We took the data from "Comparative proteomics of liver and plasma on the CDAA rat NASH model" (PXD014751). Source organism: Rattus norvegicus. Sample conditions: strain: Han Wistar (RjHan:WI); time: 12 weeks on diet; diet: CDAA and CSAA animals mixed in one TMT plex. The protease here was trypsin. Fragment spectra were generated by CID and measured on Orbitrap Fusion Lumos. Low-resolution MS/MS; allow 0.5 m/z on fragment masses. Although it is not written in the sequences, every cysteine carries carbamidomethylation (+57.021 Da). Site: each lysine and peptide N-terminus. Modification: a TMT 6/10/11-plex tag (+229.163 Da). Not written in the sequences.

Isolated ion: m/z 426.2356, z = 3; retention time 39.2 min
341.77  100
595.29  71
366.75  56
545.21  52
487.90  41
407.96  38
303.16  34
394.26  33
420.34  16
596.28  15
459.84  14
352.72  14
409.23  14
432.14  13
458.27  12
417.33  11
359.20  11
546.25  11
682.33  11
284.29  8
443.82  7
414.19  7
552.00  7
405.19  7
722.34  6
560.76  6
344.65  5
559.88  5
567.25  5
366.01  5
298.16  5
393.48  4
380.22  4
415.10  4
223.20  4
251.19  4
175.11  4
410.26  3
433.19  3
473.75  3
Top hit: EVHHIEQR
Probability correct: 99%
Formula: C52[13C]4H90N17[15N]O16
Precursor mass error: -2.9 ppm
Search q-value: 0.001
From protein: Peroxisomal bifunctional enzyme (Ehhadh, P07896)
Position in protein: 604-611
Taxon: Rattus norvegicus
Measured neutral mass: 1275.685 Da
Order taken from the database: none
Fragment ions: 175.11 is y1; 298.16 is b3++; 303.16 is y2; 341.77 is y5++; 359.20 is b1; 366.75 is b4++; 420.34 is precursor-H2O+++; 432.14 is y3; 433.19 is y3 13C; 458.27 is b2; 459.84 is y7++; 487.90 is b6++; 545.21 is y4; 546.25 is y4 13C; 552.00 is b7++; 567.25 is a3; 595.29 is b3; 596.28 is b3 13C; 682.33 is y5